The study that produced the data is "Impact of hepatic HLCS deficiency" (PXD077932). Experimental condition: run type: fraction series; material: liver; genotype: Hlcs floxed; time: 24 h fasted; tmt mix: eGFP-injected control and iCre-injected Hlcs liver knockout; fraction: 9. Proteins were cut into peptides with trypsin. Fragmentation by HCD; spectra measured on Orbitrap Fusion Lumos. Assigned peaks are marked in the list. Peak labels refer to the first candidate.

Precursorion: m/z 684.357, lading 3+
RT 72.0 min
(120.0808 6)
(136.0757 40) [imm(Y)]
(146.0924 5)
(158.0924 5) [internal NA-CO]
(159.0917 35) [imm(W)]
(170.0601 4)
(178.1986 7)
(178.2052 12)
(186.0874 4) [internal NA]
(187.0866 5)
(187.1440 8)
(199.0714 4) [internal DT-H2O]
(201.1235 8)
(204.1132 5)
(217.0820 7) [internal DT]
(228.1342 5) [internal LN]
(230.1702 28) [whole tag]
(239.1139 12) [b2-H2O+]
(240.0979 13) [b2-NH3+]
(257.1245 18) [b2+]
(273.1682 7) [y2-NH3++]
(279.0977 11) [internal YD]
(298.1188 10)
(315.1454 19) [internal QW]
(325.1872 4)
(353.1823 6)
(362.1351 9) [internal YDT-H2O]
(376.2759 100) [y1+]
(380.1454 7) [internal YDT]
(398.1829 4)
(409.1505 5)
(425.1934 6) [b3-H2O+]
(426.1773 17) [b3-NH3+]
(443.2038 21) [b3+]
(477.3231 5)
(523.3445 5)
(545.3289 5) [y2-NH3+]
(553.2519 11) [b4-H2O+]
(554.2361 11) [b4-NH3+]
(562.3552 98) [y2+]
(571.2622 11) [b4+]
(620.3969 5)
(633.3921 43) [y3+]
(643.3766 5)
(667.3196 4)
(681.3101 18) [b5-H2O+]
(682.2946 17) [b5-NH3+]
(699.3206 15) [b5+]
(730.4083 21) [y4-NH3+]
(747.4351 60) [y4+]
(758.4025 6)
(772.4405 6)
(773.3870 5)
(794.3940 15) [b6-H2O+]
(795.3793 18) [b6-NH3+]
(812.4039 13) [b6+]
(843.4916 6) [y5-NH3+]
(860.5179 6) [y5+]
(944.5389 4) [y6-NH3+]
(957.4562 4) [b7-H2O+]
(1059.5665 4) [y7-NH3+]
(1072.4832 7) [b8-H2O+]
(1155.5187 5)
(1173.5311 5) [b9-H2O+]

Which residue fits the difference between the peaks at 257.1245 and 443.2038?
The difference is 186.0793, which corresponds to tryptophan (W), residue mass 186.0793.

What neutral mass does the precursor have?
M = (m/z − 1.00728) × 3 = 2050.049 Da.

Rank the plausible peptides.
1. QQWQQLYDTLNAWK(+229.16) (very high)

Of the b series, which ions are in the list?
b2, b3, b4, b5 and b6.

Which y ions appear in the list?
y1, y2, y3, y4 and y5.

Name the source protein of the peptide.
Eukaryotic translation initiation factor 3 subunit M (Eif3m, Q99JX4), residues 345 to 358.